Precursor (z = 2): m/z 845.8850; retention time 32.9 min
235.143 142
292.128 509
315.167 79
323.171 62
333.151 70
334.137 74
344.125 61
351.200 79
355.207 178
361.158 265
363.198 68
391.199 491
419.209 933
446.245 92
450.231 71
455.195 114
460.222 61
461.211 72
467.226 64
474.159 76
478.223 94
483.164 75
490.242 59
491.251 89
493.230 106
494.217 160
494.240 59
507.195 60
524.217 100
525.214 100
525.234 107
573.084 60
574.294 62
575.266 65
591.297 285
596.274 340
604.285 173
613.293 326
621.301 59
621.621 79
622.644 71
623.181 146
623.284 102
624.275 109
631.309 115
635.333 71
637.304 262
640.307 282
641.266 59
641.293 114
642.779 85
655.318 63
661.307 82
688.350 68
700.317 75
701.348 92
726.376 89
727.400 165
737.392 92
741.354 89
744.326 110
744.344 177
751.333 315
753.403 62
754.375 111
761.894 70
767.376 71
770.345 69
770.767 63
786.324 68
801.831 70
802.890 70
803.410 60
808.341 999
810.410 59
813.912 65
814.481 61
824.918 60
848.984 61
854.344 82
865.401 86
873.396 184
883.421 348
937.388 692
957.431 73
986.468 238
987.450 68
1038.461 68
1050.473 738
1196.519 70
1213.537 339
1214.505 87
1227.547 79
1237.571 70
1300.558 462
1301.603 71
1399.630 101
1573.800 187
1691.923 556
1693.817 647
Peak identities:
m/z 292.128: b3+
m/z 355.207: y3-CH4SO+
m/z 391.199: b4+
m/z 419.209: y3+
m/z 460.222: b5-H2O+
m/z 478.223: b5+
m/z 490.242: y4+
m/z 493.230: SYLE internal
m/z 591.297: y5+
m/z 623.284: b6-H2O+
m/z 641.293: b6+
m/z 700.317: y12++
m/z 744.344: y7-CH4SO+
m/z 751.333: y6+
m/z 754.375: b7+
m/z 808.341: y7+
m/z 865.401: b8-H2O+
m/z 883.421: b8+
m/z 937.388: y8+
m/z 986.468: y9-CH4SO+
m/z 1050.473: y9+
m/z 1196.519: y10-NH3+
m/z 1213.537: y10+
m/z 1300.558: y11+
m/z 1399.630: y12+
ID: GAYVSYLEGC[Carbamidomethyl]TAPM[Oxidation]R, probability 99%
Order not fixed by the main ion series: G1-Y3, P13-R15

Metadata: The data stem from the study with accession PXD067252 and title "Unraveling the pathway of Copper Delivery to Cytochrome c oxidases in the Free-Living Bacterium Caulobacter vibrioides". Material from Caulobacter vibrioides NA1000 was analysed. The sample: strain: NA1000; material: whole cells. Enzyme used for proteolysis: trypsin. Data were collected on timsTOF Pro.